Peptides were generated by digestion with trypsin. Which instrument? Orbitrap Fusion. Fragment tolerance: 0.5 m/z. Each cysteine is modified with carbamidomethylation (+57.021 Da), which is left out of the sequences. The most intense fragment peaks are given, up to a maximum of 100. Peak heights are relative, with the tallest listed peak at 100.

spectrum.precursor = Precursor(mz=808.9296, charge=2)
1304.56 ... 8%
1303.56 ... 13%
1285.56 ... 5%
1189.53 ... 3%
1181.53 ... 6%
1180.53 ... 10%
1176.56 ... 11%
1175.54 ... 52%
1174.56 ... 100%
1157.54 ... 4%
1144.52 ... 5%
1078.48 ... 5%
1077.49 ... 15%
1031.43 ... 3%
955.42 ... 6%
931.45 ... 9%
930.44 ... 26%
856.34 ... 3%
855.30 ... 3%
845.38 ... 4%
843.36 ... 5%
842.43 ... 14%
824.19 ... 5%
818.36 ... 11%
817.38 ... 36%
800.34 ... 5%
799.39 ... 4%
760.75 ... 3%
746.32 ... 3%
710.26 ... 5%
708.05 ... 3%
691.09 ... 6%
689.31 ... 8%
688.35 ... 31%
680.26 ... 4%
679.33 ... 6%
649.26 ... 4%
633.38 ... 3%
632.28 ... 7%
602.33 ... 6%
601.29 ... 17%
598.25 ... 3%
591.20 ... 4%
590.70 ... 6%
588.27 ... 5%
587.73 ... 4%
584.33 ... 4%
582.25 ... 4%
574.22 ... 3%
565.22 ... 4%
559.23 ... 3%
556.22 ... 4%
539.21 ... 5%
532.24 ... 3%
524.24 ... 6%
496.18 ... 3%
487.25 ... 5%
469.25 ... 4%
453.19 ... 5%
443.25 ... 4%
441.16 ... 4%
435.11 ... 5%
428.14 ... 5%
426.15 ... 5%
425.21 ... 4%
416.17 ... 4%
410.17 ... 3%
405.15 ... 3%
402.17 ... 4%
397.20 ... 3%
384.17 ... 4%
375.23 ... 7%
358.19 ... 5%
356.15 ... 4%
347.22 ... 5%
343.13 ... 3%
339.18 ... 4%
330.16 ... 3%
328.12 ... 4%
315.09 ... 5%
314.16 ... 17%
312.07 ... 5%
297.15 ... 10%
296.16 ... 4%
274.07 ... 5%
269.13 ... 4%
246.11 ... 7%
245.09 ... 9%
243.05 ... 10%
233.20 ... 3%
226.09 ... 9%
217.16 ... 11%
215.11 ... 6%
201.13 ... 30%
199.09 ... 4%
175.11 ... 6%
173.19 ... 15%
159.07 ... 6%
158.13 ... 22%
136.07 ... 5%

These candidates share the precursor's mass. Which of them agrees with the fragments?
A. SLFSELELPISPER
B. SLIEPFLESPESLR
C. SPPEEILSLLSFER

Best fit: B
How many b and y ions match? 4 for A, 15 for B and 4 for C.

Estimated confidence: firm, 99%
Peak identities: y10 at 1174.56, y10 isotope at 1175.54, y7 at 817.38, y6 at 688.35, b2 at 201.13, y8 at 930.44, y1-NH3 at 158.13, b3 at 314.16, y5 at 601.29, a2 at 173.19, y9 at 1077.49, y11 at 1303.56, y7 isotope at 818.36, b3-NH3 at 297.15, y8 isotope at 931.45, y11 isotope at 1304.56, y6 isotope at 689.31, y3 at 375.23, y5 isotope at 602.33, y1 at 175.11, y9 isotope at 1078.48, y11-H2O at 1285.56, y3-NH3 at 358.19, y4-NH3 at 487.25, y10-NH3 at 1157.54, b4 at 443.25, y7-H2O at 799.39, y5-NH3 at 584.33, b3-H2O at 296.16, b4-H2O at 425.21